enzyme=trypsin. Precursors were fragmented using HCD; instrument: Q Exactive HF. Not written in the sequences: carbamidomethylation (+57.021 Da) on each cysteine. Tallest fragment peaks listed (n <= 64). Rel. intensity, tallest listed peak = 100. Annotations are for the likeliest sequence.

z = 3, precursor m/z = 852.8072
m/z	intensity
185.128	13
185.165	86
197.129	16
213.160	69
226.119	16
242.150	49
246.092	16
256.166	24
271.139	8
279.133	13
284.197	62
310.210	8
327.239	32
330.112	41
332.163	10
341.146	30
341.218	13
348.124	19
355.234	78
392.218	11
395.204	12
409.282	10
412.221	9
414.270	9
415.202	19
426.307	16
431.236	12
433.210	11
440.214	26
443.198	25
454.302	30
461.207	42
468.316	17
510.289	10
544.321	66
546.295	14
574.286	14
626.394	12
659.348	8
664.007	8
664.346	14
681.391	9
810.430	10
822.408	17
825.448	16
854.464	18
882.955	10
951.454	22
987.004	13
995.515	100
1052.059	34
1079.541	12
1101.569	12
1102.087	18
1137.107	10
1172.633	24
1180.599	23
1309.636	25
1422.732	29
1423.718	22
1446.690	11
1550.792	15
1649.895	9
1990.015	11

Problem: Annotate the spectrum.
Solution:
* 431.236 = y4
* 544.321 = y5 +L
* 659.348 = y6 +D
* 822.408 = y7 +Y
* 951.454 = y8 +E
* 1079.541 = y9 +K
* 1180.599 = y10 +T
* 1309.636 = y11 +E
* 1422.732 = y12 +L
* 1649.895 = y14 +VK
* 825.448 = y14^2
* 882.955 = y15^2 +D
* 1990.015 = y17 +PQ
* 995.515 = y17^2
* 1052.059 = y18^2 +L
* 1137.107 = y20^2 +AV
* 1172.633 = y21^2 +A
* 213.160 = b2 +VL
* 284.197 = b3 +A
* 355.234 = b4 +A
* 454.302 = b5 +V
* 987.004 = y17-NH3^2
* 185.165 = a2
* 327.239 = a4
* 426.307 = a5
* 185.128 = int. LA
* 226.119 = int. PQ
* 242.150 = int. AAV
* 256.166 = int. LAA
* 341.146 = int. PQD
* 440.214 = int. PQDV
* 681.391 = int. PQDVKL

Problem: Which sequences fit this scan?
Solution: VLAAVLPQDVKLETKEYDLGAQR (confidence 99%)

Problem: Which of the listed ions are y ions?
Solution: y4, y5, y6, y7, y8, y9, y10, y11, y12, y14, y15, y17, y18, y20 and y21.

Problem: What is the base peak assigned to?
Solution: mz=995.515; ion=y17^2; description=the last 17 residues (PQDVKLETKEYDLGAQR), charge 2+